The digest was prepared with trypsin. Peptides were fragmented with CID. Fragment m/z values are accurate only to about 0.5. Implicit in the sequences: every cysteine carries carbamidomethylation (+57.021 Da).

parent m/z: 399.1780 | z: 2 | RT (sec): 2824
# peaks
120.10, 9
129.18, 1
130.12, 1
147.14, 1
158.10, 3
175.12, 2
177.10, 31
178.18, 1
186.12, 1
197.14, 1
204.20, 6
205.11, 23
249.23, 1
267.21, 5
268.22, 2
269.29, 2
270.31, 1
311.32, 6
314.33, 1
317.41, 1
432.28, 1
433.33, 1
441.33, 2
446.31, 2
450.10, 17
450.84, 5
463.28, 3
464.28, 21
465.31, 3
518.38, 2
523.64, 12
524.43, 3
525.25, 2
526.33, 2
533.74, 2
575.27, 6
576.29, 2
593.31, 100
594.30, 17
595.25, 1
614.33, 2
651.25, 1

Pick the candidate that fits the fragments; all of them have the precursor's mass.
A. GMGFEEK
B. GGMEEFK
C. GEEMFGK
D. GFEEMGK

GFEEMGK, labeled D. Matched b and y ions per candidate: 2 for A, 2 for B, 4 for C and 7 for D.

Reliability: high
Fragment annotation: 120.10 -> F immonium, 177.10 -> a_2, 204.20 -> y_2, 205.11 -> b_2, 463.28 -> b_4, 464.28 -> y_4, 465.31 -> y_4 isotope, 575.27 -> y_5-H2O, 593.31 -> y_5, 594.30 -> b_5, 595.25 -> b_5 isotope